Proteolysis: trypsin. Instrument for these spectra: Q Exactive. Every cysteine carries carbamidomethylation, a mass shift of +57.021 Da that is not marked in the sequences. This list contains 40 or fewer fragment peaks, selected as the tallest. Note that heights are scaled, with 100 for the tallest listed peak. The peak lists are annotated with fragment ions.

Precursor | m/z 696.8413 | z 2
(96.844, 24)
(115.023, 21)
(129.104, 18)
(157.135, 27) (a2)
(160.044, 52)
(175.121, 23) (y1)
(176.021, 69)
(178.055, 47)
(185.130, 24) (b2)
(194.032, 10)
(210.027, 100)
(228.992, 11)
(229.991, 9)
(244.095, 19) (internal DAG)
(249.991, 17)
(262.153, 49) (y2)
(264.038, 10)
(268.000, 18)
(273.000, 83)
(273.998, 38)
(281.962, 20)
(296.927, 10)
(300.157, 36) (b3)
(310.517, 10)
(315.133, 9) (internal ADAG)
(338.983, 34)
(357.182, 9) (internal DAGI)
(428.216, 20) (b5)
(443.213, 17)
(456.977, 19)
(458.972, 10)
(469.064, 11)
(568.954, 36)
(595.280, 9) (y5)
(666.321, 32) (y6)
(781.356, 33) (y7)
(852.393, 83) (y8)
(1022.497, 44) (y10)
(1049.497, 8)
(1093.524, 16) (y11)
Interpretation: LADAGIADAAFDSR (prob. 99%)
Mods: none
Theoretical neutral mass: 1391.6681 Da
Precursor error: -0.0 ppm
Matched intensity: 38%
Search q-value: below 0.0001
Neutral mass: 1391.668 Da